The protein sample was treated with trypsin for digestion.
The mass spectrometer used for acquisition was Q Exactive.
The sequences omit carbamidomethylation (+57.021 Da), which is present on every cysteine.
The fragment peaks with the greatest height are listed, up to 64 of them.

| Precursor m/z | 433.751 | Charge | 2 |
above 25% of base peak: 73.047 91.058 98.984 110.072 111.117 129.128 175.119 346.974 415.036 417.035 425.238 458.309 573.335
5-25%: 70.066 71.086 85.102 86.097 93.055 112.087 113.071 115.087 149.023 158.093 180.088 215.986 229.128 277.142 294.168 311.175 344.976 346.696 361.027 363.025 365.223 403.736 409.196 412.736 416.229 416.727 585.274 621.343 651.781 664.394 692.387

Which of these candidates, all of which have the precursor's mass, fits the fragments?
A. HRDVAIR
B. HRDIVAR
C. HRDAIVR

B = HRDIVAR. b and y ions that find a matching peak: 8 for A, 10 for B and 8 for C.

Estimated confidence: 99%
Fragment annotation:
m/z 86.10: imm(L/I)
m/z 110.07: imm(H)
m/z 112.09: imm(R-NH3)
m/z 158.09: y1-NH3
m/z 175.12: y1
m/z 229.13: y2-NH3
m/z 277.14: b2-NH3
m/z 294.17: b2
m/z 311.18: b5^2
m/z 346.70: b6^2
m/z 365.22: y6^2
m/z 409.20: b3
m/z 425.24: p-NH3^2
m/z 458.31: y4
m/z 573.34: y5
m/z 621.34: b5
m/z 664.39: a6
m/z 692.39: b6